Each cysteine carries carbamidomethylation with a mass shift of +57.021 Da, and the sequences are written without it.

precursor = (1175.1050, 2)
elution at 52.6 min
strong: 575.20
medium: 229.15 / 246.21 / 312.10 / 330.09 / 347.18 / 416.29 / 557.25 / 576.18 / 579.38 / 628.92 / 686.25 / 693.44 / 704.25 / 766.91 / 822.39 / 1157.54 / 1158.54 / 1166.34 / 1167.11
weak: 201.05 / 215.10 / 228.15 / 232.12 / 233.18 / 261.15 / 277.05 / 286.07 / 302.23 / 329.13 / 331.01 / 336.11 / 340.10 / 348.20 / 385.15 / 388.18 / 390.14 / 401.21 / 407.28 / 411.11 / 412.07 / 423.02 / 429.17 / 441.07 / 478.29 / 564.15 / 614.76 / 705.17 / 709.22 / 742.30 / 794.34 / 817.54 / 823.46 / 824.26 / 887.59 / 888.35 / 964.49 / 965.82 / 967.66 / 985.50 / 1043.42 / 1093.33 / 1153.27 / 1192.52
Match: CVRPPVIYGDVEFIEPMTVK
Match confidence: 0.99
Modified residues: only the fixed ones | Chemical formula: C107H169N25O30S2 | Theoretical neutral mass: 2348.1909 Da | Explained intensity: 74% | Source protein: 5-methyltetrahydropteroyltriglutamate--homocysteine methyltransferase (metE, P80877) | Position in protein: 520-539
Fragment assignments:
y2-H2O	228.15
y2-NH3	229.15
a2	232.12
y2	246.21
y3-H2O	329.13
y3-NH3	330.09
y3	347.18
a3	388.18
b3	416.29
y4	478.29
y5-H2O	557.25
y5	575.20
y5+i	576.18
b10²⁺	579.38
b11²⁺	628.92
y6-H2O	686.25
b12²⁺	693.44
y6	704.25
y6+i	705.17
b6	709.22
b13²⁺	766.91
a7	794.34
y7	817.54
b7	822.39
b7+i	823.46
y8	964.49
b8	985.50
b10	1157.54
b10+i	1158.54
precursor-H2O²⁺	1166.34
y10	1192.52

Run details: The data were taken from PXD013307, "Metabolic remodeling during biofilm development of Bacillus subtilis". The material is from Bacillus subtilis subsp. subtilis NCIB 3610 = ATCC 6051 = DSM 10. Recorded for this sample: strain: NCIB 3610; material: pellicle biofilm cells; time: 32 h. The digestion used trypsin. Fragmentation used: HCD. Fragments were measured at unit resolution, so match them within 0.5 m/z.